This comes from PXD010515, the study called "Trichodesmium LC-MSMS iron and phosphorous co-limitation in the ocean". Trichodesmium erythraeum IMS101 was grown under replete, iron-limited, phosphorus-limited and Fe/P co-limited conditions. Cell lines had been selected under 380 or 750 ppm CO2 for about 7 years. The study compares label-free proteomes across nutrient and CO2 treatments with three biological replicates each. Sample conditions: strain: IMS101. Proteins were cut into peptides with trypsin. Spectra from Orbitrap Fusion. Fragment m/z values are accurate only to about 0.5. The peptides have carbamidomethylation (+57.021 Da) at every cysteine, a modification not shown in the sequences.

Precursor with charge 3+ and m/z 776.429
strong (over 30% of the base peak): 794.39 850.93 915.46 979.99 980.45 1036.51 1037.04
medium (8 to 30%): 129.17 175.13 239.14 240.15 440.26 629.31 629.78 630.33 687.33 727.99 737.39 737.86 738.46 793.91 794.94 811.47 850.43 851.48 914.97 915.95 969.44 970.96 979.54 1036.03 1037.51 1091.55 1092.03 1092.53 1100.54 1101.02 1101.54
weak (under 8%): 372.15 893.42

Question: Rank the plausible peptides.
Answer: KQLEELLTDFTVVSQRPAPR, secure

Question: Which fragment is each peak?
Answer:
175.13 y1 +R
440.26 y4 +PAP
811.47 y7 +SQR
629.31 y11^2
687.33 y12^2 +D
737.39 y13^2 +T
794.39 y14^2 +L
850.93 y15^2 +L
915.46 y16^2 +E
979.99 y17^2 +E
1036.51 y18^2 +L
1100.54 y19^2 +Q
129.17 b2^2 +KQ
893.42 y8-17
239.14 b2-18
240.15 b2-17